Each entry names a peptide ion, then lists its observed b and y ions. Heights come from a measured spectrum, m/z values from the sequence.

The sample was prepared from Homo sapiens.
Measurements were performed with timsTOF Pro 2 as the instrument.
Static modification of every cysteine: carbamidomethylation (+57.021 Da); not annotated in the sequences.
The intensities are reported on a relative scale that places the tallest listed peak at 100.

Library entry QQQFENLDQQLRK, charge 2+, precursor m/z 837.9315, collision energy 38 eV
416.298 79 y3
532.251 43 b4
661.294 73 b5
672.415 63 y5
787.442 100 y6
900.526 16 y7
1003.448 32 b8
1014.569 17 y8
1143.612 41 y9
1290.680 29 y10
1418.739 98 y11

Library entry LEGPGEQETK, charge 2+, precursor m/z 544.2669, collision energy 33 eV
377.203 100 y3
505.262 79 y4
691.326 87 y6
788.378 10 y7
845.400 12 y8
974.443 98 y9

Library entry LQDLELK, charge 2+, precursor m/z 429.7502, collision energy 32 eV
260.197 54 y2
357.177 51 b3
389.239 41 y3
502.324 41 y4
599.304 100 b5
617.350 38 y5
712.388 31 b6
745.409 40 y6

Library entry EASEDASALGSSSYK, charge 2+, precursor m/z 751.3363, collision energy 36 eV
310.176 96 y2
397.208 78 y3
417.162 64 b4
532.189 28 b5
571.272 67 y5
603.226 62 b6
628.294 100 y6
741.378 78 y7
761.295 35 b8
812.415 39 y8
899.447 97 y9
970.484 97 y10
1085.511 47 y11
1214.554 54 y12
1301.586 29 y13

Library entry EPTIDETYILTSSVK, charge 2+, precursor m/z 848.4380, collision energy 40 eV
246.181 11 y2
333.213 76 y3
420.245 57 y4
441.234 28 b4
521.293 100 y5
634.377 29 y6
685.304 86 b6
747.461 71 y7
910.524 57 y8
949.415 46 b8
1011.572 31 y9
1140.615 30 y10
1255.642 37 y11
1368.726 12 y12
1469.773 24 y13

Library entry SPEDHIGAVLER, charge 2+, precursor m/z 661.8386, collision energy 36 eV
304.162 44 y2
314.135 69 b3
516.314 71 y4
566.221 30 b5
644.373 100 y6
679.305 19 b6
757.457 54 y7
894.516 63 y8
906.432 25 b9
1138.585 40 y10
1148.558 18 b11

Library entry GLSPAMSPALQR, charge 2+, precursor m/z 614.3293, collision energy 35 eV
584.352 59 y5
671.383 49 y6
802.424 100 y7
873.461 62 y8
970.514 70 y9
1057.546 50 y10

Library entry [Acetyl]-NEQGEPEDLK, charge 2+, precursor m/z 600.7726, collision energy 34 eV
260.197 41 y2
471.183 37 b4
601.319 100 y5
941.348 8 b8
1054.432 31 b9